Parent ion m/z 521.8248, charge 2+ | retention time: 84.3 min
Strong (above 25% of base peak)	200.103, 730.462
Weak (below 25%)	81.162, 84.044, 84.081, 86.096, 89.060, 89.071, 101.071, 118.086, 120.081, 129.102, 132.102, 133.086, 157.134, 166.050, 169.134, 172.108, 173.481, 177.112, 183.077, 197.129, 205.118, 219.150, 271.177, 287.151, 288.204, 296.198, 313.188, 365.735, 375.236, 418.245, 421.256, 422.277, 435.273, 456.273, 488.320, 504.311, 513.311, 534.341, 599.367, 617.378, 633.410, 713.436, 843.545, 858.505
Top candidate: AQIPVVFRL
Estimated confidence: 0.99
Other candidates: none in contention
Modifications: none
Formula: C50H83N13O11
Theoretical neutral mass: 1041.6335 Da
Precursor mass error: +1.5 ppm
Matched intensity: 83%
Bonds covered: 7 of 8
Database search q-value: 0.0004
Protein: Evolutionarily conserved signaling intermediate in Toll pathway, mitochondrial (ECSIT, Q9BQ95)
Position in protein: 385-393
Species: Homo sapiens
Observed mass: 1041.635 Da
Order not fixed by the main ion series: A1-Q2
Assigned peaks: {"y6": 730.46, "b2": 200.10, "b3": 313.19, "y7": 843.55, "b2-NH3": 183.08, "imm. L/I": 86.10, "y6++": 365.74, "int(PV)": 197.13, "y4": 534.34, "int(PV-CO)": 169.13, "y7++": 422.28, "y5": 633.41, "int(PVV)": 296.20, "y3": 435.27, "imm. F": 120.08, "y2-NH3": 271.18, "y6-NH3": 713.44, "a2": 172.11, "b8++": 456.27, "int(PVVFR)": 599.37, "y1": 132.10, "imm. Q-NH3": 84.04, "y3-NH3": 418.25, "y2": 288.20, "imm. Q": 101.07, "p-NH3++": 513.31}

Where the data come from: Sample organism: Homo sapiens. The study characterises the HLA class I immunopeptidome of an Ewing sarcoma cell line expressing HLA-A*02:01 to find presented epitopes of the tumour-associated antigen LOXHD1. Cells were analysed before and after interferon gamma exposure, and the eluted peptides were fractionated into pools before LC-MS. Sample details: run type: fraction series; strain: SK-N-MC expressing HLA-A*02:01; material: cells; health: Ewing sarcoma; treatment: interferon gamma; dose: 100 IU/mL; time: 24 h; extract: HLA class I peptides (bb7.2 immunoprecipitation); fraction: 4. The peptides were measured without protease digestion. The measurements used Orbitrap Fusion as the mass spectrometer and HCD for fragmentation.